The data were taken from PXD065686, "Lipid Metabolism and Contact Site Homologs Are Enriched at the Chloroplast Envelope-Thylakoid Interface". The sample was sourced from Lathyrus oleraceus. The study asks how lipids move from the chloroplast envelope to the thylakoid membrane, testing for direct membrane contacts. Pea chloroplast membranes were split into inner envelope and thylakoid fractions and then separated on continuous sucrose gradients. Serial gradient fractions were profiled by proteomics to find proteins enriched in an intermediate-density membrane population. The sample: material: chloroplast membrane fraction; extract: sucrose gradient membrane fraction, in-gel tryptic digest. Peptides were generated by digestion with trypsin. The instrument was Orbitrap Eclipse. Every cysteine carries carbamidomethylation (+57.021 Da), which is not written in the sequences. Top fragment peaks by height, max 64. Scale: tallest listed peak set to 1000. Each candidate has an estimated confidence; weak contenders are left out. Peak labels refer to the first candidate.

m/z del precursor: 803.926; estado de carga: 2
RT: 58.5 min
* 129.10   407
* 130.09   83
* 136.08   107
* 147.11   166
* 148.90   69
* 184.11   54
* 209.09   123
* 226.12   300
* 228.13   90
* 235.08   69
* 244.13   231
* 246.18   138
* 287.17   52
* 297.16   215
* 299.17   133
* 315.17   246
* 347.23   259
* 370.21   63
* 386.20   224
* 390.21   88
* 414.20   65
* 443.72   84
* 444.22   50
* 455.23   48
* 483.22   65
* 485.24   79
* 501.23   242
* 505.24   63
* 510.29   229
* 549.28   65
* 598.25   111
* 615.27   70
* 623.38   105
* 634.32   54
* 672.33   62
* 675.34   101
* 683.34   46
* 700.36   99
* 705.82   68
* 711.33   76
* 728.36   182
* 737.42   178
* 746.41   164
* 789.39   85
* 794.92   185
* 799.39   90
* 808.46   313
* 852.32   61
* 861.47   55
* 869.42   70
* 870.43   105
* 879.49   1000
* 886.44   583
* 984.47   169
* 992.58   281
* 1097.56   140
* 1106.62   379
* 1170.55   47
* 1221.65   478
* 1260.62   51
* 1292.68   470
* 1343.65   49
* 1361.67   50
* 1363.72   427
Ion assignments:
* 147.11 = y1+
* 246.18 = y2+
* 347.23 = y3+
* 510.29 = y4+
* 623.38 = y5+
* 737.42 = y6+
* 808.46 = y7+
* 879.49 = y8+
* 992.58 = y9+
* 1106.62 = y10+
* 1221.65 = y11+
* 1292.68 = y12+
* 1363.72 = y13+
* 746.41 = y14++
* 244.13 = b2+
* 315.17 = b3+
* 386.20 = b4+
* 501.23 = b5+
* 615.27 = b6+
* 728.36 = b7+
* 799.39 = b8+
* 870.43 = b9+
* 984.47 = b10+
* 1097.56 = b11+
* 549.28 = b11++
* 1260.62 = b12+
* 1361.67 = b13+
* 129.10 = y1-H2O+
* 130.09 = y1-NH3+
* 226.12 = b2-H2O+
* 297.16 = b3-H2O+
* 483.22 = b5-H2O+
* 598.25 = b6-NH3+
* 711.33 = b7-NH3+
* 1343.65 = b13-H2O+
* 672.33 = b13-H2O++
* 287.17 = a3+
* 700.36 = a7+
* 794.92 = precursor-H2O++
* 228.13 = internal-NI
* 299.17 = internal-NIA
* 370.21 = internal-NIAA
* 414.20 = internal-ADNI
* 136.08 = imm. Y
Leading candidate: DKAADNIAANLYTVK (confidence 0.99)
Formula: C70H115N19O24
Share of listed intensity explained: 82%
Backbone bonds with an ion: 14 of 14
Protein: Photosynthesis system II assembly factor Ycf48/Hcf136-like domain-containing protein (KIW84_074030, A0A9D4ZY36)
Position in protein: 359-373
Taxon: Pisum sativum
Measured neutral mass: 1605.837 Da
Residues the ladder does not order: none